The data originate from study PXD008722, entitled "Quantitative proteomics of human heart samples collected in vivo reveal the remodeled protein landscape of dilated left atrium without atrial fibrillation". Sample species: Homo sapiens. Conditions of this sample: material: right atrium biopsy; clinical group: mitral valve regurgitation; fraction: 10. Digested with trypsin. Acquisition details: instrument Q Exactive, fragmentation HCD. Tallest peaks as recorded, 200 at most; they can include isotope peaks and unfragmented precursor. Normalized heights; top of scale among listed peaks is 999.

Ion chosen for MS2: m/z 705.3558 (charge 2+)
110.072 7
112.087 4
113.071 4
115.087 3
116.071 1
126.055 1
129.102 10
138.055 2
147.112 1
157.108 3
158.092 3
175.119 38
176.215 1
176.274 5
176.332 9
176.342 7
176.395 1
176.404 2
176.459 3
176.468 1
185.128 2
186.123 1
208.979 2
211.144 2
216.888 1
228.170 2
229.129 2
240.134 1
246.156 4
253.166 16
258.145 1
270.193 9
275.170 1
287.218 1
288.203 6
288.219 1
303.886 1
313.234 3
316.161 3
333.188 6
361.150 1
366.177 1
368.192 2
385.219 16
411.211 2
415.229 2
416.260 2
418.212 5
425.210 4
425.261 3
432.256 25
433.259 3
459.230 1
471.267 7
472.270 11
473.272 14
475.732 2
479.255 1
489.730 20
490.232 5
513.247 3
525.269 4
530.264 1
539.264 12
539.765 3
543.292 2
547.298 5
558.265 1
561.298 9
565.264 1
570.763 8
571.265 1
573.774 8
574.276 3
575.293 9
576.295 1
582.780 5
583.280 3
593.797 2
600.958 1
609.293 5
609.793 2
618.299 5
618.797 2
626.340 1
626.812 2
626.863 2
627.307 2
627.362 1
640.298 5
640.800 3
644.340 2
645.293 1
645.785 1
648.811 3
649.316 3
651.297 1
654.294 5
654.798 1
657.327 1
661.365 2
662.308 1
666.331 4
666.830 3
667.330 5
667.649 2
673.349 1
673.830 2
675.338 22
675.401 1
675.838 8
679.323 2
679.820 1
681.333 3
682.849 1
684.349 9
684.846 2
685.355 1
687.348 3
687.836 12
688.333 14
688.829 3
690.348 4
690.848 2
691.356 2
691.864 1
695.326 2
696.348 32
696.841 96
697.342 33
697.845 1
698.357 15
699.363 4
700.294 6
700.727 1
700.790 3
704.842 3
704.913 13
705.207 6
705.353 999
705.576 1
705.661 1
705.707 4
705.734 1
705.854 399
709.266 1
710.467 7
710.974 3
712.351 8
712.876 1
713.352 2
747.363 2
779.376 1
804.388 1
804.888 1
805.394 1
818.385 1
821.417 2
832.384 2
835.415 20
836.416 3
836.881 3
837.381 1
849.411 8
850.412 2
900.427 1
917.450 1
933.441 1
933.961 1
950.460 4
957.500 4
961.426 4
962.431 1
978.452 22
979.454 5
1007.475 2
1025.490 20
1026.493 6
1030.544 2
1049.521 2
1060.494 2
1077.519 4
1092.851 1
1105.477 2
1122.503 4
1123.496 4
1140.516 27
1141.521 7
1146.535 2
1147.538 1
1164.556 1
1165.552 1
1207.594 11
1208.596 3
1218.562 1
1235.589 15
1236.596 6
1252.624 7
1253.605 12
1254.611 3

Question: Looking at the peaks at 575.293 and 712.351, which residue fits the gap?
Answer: The step is 137.058; histidine (H) has residue mass 137.059 and matches it.

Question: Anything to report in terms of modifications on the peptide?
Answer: Yes, it carries oxidation to kynurenine on W4.

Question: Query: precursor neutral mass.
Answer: M = (m/z − 1.00728) × 2 = 1408.697 Da.

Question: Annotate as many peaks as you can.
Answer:
* 175.119 = y1 +R
* 246.156 = y2 +A
* 333.188 = y3 +S
* 432.256 = y4 +V
* 561.298 = y5 +E
* 698.357 = y6 +H
* 835.415 = y7 +H
* 418.212 = y7²⁺
* 1025.490 = y8 +W[Trp->Kynurenin]
* 513.247 = y8²⁺
* 1140.516 = y9 +D
* 570.763 = y9²⁺
* 648.811 = y10²⁺ +R
* 270.193 = b2 +LR
* 385.219 = b3 +D
* 575.293 = b4 +W[Trp->Kynurenin]
* 712.351 = b5 +H
* 849.411 = b6 +H
* 425.210 = b6²⁺
* 978.452 = b7 +E
* 489.730 = b7²⁺
* 1077.519 = b8 +V
* 539.264 = b8²⁺
* 1164.556 = b9 +S
* 582.780 = b9²⁺
* 1235.589 = b10 +A
* 618.299 = b10²⁺
* 157.108 = y1-H2O
* 158.092 = y1-NH3
* 229.129 = y2-NH3
* 316.161 = y3-NH3
* 415.229 = y4-NH3
* 543.292 = y5-H2O
* 681.333 = y6-NH3
* 818.385 = y7-NH3
* 1007.475 = y8-H2O
* 1122.503 = y9-H2O
* 640.298 = y10-NH3²⁺
* 253.166 = b2-NH3
* 368.192 = b3-NH3
* 558.265 = b4-NH3
* 695.326 = b5-NH3
* 832.384 = b6-NH3
* 961.426 = b7-NH3
* 1060.494 = b8-NH3
* 530.264 = b8-H2O²⁺
* 1146.535 = b9-H2O
* 573.774 = b9-H2O²⁺
* 1218.562 = b10-NH3
* 609.293 = b10-H2O²⁺
* 547.298 = a4
* 821.417 = a6
* 950.460 = a7
* 1049.521 = a8
* 1207.594 = a10
* 696.348 = p-H2O²⁺
* 696.841 = p-NH3²⁺
* 705.353 = p²⁺
* 240.134 = int VSA-H2O
* 258.145 = int VSA
* 366.177 = int HEV
* 110.072 = imm H
* 112.087 = imm R-NH3
* 433.259 = y4+i
* 490.232 = b7²⁺+i
* 539.765 = b8²⁺+i
* 571.265 = y9²⁺+i
* 574.276 = b9-H2O²⁺+i
* 576.295 = b4+i
* 583.280 = b9²⁺+i
* 609.793 = b10-H2O²⁺+i
* 618.797 = b10²⁺+i
* 640.800 = y10-NH3²⁺+i
* 649.316 = y10²⁺+i
* 697.342 = p-NH3²⁺+i
* 697.845 = p-NH3²⁺+2i
* 699.363 = y6+i
* 713.352 = b5+i
* 836.416 = y7+i
* 850.412 = b6+i
* 962.431 = b7-NH3+i
* 979.454 = b7+i
* 1026.493 = y8+i
* 1141.521 = y9+i
* 1147.538 = b9-H2O+i
* 1165.552 = b9+i
* 1208.596 = a10+i
* 1236.596 = b10+i

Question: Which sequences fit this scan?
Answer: LRDW[Trp->Kynurenin]HHEVSAR (90%)